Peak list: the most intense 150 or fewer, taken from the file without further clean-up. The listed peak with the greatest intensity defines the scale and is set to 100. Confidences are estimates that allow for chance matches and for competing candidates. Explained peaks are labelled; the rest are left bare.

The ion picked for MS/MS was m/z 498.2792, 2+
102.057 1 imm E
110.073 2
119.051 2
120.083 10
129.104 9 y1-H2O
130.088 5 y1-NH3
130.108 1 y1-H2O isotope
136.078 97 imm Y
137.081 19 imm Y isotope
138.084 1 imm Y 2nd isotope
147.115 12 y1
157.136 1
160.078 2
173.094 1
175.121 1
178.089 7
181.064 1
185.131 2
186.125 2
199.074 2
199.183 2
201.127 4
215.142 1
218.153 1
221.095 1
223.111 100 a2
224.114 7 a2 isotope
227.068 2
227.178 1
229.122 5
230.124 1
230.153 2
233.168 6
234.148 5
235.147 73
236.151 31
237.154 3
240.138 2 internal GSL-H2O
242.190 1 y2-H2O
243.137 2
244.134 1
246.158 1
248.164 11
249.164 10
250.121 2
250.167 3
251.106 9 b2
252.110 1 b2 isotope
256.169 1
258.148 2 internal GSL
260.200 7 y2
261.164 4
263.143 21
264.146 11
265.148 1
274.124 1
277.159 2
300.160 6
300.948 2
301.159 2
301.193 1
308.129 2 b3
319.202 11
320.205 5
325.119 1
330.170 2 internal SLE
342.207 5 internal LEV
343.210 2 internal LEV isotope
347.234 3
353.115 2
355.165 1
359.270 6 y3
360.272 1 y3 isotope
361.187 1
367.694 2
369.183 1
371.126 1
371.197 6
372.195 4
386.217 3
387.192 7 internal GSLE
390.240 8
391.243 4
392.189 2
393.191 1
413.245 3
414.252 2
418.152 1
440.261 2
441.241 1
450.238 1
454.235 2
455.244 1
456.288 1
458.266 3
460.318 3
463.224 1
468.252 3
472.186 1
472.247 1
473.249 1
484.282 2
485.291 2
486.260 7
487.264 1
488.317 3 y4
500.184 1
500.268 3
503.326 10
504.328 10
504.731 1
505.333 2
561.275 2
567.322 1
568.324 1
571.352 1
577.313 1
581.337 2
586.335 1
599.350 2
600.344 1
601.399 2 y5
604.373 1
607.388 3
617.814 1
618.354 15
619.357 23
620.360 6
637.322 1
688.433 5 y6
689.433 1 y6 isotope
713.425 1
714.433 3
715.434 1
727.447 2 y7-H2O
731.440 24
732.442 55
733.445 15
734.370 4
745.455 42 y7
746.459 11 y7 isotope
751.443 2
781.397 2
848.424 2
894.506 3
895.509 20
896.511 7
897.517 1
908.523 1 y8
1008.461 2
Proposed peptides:
1. SYGSLEVLK, 99%
Intensity explained: 39% | Cleavages seen: 8 of 8
Looks chimeric with: VYIDLAATK, charge 2, m/z 497.29; its peaks: 248.16 = y2 | 263.14 = b2 | 319.20 = y3 | 390.24 = y4 | 503.33 = y5 | 618.35 = y6 | 731.44 = y7 | 894.51 = y8

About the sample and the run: The sample: material: bacterial cells; medium: meat simulation medium; time: exponential growth phase. Enzyme: trypsin. Instrument = Q Exactive HF-X; fragmentation = HCD.